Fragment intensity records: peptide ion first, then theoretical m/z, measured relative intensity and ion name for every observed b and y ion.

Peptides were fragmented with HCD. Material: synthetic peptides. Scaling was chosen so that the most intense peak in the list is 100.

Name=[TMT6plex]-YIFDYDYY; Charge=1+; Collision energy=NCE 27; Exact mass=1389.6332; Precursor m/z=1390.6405
393.234  18 = b1,
506.318  27 = b2,
653.386  18 = b3,
768.413  75 = b4,
931.476  23 = b5,
1046.503  100 = b6,
1209.567  36 = b7

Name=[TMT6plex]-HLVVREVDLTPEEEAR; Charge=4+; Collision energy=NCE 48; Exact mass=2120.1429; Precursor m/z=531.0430
175.119  23 = y1,
184.118  2 = b1++,
240.660  2 = b2++,
246.156  33 = y2,
290.194  3 = b3++,
321.869  1 = b6+++,
365.672  7 = y6++,
367.229  27 = b1,
375.199  11 = y3,
393.235  3 = b8+++,
417.779  9 = b5++,
480.313  15 = b2,
482.301  12 = b6++,
504.241  20 = y4,
531.835  8 = b7++,
579.382  11 = b3,
589.348  100 = b8++,
633.284  20 = y5,
645.890  3 = b9++,
678.450  4 = b4,
730.337  21 = y6

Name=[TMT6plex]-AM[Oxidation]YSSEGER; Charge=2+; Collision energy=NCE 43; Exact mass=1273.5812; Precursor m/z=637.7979
175.119  100 = y1,
301.207  43 = b1,
304.162  4 = y2,
361.183  69 = y3,
448.243  8 = b2,
490.226  15 = y4,
577.258  16 = y5,
611.306  4 = b3,
664.290  12 = y6,
698.338  5 = b4,
785.370  4 = b5,
827.353  20 = y7,
914.413  3 = b6

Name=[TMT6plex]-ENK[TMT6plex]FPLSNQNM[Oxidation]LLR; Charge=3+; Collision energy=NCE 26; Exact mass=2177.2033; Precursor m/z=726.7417
175.119  29 = y1,
359.213  8 = b1,
415.760  21 = b3++,
489.295  100 = b4++,
537.821  8 = b5++,
594.363  46 = b6++,
601.322  8 = y10++,
637.879  17 = b7++,
694.901  17 = b8++,
758.930  12 = b9++,
815.951  12 = b10++,
889.469  12 = b11++,
910.506  8 = y13++,
946.011  12 = b12++,
991.499  8 = y8,
1002.553  12 = b13++,
1201.636  12 = y10

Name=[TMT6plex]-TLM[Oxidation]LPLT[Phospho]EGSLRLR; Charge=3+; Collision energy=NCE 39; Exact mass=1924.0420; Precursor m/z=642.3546
175.119  50 = y1,
222.656  3 = y3++,
279.198  6 = y4++,
288.203  14 = y2,
322.714  6 = y5++,
331.218  30 = b1,
351.224  100 = y6++,
415.746  38 = y7++,
444.302  67 = b2,
557.388  3 = y4,
591.337  75 = b3,
644.420  3 = y5,
701.442  18 = y6,
704.421  50 = b4,
830.484  7 = y7

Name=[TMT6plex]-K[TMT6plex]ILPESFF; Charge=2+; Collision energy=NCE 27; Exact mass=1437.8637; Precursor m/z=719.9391
166.086  6 = y1,
313.155  10 = y2,
400.187  2 = y3,
455.828  4 = b4++,
520.349  57 = b5++,
563.865  78 = b6++,
587.428  9 = b1,
626.282  38 = y5,
637.400  100 = b7++,
700.512  12 = b2,
739.366  5 = y6,
813.596  51 = b3,
1039.692  8 = b5,
1126.724  7 = b6

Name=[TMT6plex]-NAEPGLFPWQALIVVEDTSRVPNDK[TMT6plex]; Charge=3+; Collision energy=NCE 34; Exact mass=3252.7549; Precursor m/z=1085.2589
344.213  21 = b1,
376.276  96 = y1,
415.250  25 = b2,
544.293  100 = b3,
573.327  29 = y8++,
630.841  12 = y9++,
641.346  4 = b4,
698.367  17 = b5,
702.398  38 = y4,
794.431  4 = y12++,
801.467  42 = y5,
811.451  50 = b6,
850.973  4 = y13++,
907.515  8 = y14++,
943.033  4 = y15++,
958.520  96 = b7,
1044.600  4 = y7,
1145.648  17 = y8,
1148.629  42 = y18++,
1222.163  17 = y19++,
1227.155  8 = b20++,
1241.652  8 = b9,
1260.675  8 = y9,
1276.689  8 = b21++,
1307.216  4 = y21++,
1355.742  46 = y22++,
1369.710  4 = b10,
1389.717  12 = y10,
1440.747  12 = b11,
1455.782  4 = y24++,
1488.786  21 = y11,
1587.854  21 = y12,
1700.938  8 = y13,
1814.022  4 = y14,
1885.059  8 = y15

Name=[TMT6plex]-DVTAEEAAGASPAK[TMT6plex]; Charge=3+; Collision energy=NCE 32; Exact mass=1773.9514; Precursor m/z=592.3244
272.686  37 = y3++,
316.202  14 = y4++,
345.197  2 = b1,
376.276  47 = y1,
447.313  17 = y2,
544.366  100 = y3,
616.350  18 = b4,
631.398  34 = y4,
702.435  9 = y5,
745.393  20 = b5,
759.456  21 = y6,
830.493  4 = y7,
874.436  20 = b6,
945.473  13 = b7,
1016.510  7 = b8,
1073.531  5 = b9,
1144.568  5 = b10

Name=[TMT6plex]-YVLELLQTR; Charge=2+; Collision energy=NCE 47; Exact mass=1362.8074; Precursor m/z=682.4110
175.119  50 = y1,
276.167  11 = y2,
393.234  61 = b1,
404.225  8 = y3,
492.302  55 = b2,
517.309  8 = y4,
605.386  44 = b3,
630.393  23 = y5,
734.429  100 = b4,
759.436  7 = y6,
847.513  23 = b5,
872.520  10 = y7,
960.597  3 = b6,
971.588  10 = y8

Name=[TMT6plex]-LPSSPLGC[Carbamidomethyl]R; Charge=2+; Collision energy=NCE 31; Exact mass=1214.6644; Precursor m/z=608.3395
175.119  10 = y1,
343.254  70 = b1,
392.171  2 = y3,
437.216  2 = y8++,
527.339  2 = b3,
602.308  6 = y5,
614.371  11 = b4,
689.340  2 = y6,
776.372  3 = y7,
824.508  8 = b6,
873.425  100 = y8,
881.529  5 = b7,
1041.560  4 = b8